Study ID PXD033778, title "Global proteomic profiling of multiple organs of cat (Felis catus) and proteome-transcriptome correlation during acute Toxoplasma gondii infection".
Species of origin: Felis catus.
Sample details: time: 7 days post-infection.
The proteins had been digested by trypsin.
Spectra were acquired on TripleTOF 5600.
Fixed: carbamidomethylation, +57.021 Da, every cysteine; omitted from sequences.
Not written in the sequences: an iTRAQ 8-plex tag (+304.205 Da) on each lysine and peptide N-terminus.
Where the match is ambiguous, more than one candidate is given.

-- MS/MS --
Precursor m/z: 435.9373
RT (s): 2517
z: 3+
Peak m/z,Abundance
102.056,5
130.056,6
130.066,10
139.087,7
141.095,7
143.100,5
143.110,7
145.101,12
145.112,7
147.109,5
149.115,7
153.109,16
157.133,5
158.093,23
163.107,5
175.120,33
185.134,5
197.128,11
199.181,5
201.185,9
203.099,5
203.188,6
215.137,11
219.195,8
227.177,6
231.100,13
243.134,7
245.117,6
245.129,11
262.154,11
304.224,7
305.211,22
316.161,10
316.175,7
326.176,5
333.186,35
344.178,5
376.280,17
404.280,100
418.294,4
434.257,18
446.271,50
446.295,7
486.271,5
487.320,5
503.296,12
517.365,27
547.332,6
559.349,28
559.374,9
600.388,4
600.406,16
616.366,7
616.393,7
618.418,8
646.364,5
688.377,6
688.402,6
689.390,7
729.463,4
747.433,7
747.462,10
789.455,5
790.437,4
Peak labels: y1 +R (175.120), y2 +S (262.154), y3 +A (333.186), y4 +I (446.271), y5 +I (559.349), y6 +E (688.402), y7 +T (789.455), b1 +V (404.280), b2 +L (517.365), b3 +T (618.418), b4 +E (747.462), y1-NH3 (158.093), y2-NH3 (245.129), y3-NH3 (316.161), b3-H2O (600.406), a1 (376.280), internal-II-CO (199.181), internal-II (227.177), internal-TE (231.100), internal-EI (243.134), imm(E) (102.056), intact tag (305.211)
Call: VLTEIIASR, 99%
Bond coverage: 8 of 8
Protein: Annexin (ANXA5, A0ABI7XV86)
Protein's organism: Felis catus
Observed mass: 1304.790 Da
Order taken from the database: none